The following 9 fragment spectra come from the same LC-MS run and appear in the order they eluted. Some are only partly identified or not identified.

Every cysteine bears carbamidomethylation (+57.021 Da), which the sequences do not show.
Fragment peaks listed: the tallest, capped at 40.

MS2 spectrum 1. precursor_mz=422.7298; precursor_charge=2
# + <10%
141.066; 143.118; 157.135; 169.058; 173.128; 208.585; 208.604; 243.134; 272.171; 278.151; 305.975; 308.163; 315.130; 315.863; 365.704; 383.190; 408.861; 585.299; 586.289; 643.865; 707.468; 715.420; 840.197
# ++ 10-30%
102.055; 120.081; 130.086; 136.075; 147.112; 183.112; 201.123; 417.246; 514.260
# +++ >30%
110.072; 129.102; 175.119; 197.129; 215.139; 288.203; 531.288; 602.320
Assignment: ELANELR
Conf.: possible
Could also be: ELANEIR - possible
The I/L forms fit the peaks equally well.
Assigned peaks for the first candidate: 102.055 = a1 | 175.119 = y1 | 215.139 = a2 | 243.134 = b2 | 288.203 = y2 | 315.130 = int(ANE) | 417.246 = y3 | 514.260 = y4-NH3 | 531.288 = y4 | 585.299 = y5-NH3 | 602.320 = y5

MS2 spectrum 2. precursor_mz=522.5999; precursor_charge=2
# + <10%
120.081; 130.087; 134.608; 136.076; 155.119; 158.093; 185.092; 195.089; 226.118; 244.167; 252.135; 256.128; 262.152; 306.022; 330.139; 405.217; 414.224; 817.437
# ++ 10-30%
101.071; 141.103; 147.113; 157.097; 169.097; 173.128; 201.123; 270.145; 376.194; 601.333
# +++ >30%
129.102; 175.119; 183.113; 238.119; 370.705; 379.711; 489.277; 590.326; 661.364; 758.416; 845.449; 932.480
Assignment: no peptide assigned
A peptide near this m/z would explain some peaks: LSSPATLNSR, 2+, precursor 523.29. Ions: 175.119 = y1 | 201.123 = b2 | 262.152 = y2 | 376.194 = y3 | 489.277 = y4 | 590.326 = y5 | 661.364 = y6 | 758.416 = y7 | 845.449 = y8 | 932.480 = y9

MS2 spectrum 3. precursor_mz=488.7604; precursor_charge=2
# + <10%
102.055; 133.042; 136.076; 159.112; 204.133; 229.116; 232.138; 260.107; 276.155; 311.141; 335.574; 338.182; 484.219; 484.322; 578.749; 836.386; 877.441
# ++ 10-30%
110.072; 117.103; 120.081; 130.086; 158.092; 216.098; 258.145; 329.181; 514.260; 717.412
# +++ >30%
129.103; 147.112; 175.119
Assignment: VCTNIIEK
Conf.: likely
Could also be: none close
Assigned peaks: 102.055 = Imm-E | 129.103 = y1-H2O | 130.086 = y1-NH3 | 133.042 = Imm-C(cam) | 147.112 = y1 | 258.145 = y2-H2O | 260.107 = b2 | 276.155 = y2 | 329.181 = int(TNI) | 717.412 = y6 | 877.441 = y7

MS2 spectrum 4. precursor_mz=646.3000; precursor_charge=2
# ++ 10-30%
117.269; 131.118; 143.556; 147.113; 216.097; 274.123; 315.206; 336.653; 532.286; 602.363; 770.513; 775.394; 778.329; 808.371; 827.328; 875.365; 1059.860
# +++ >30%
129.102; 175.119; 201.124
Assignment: unidentified

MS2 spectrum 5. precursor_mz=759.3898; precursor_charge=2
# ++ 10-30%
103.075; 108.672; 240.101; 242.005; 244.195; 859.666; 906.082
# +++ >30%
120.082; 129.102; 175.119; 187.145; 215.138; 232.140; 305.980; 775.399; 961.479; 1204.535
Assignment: TLVENGEMILADGR
Conf.: likely
Could also be: none close
Assigned peaks: 175.119 = y1 | 187.145 = a2 | 215.138 = b2 | 232.140 = y2 | 775.399 = y7 | 961.479 = y9

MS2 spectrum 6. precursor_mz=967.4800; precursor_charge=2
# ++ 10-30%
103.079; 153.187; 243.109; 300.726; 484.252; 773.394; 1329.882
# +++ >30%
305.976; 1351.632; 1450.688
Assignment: GGQQLVFNFYSFKENR
Conf.: possible
Could also be: none close
Assigned peaks: 243.109 = b3 | 484.252 = b5 | 773.394 = y12-H2O^2 | 1351.632 = y10 | 1450.688 = y11

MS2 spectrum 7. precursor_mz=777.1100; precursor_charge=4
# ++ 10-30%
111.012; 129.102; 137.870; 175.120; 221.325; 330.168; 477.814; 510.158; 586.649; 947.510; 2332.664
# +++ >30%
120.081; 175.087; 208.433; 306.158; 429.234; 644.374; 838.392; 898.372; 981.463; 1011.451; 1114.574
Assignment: no confident match

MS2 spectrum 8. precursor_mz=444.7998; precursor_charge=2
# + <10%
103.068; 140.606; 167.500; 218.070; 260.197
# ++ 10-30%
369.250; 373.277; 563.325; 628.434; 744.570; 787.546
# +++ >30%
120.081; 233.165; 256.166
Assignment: LFAALLIK
Conf.: possible
Could also be: none close
Assigned peaks: 120.081 = Imm-F | 233.165 = a2 | 256.166 = int(AAL) | 260.197 = y2 | 369.250 = int(AALL) | 373.277 = y3 | 628.434 = y6

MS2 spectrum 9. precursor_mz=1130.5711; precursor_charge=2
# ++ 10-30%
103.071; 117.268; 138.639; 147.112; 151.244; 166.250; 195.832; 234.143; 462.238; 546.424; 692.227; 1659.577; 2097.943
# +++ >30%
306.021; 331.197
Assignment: VLEDNSALDKMLQNVQMPSK
Conf.: possible
Could also be: none close
Assigned peaks: 147.112 = y1 | 234.143 = y2 | 331.197 = y3 | 462.238 = y4

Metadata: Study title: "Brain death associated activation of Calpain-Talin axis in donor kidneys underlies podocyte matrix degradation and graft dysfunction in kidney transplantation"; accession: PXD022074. This sample is of Homo sapiens origin. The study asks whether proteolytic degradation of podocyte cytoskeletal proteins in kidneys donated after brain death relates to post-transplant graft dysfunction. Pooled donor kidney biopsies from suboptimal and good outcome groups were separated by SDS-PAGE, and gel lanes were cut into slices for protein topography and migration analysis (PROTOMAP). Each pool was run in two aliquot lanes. Digested with trypsin. What were the spectra measured on? Q Exactive HF.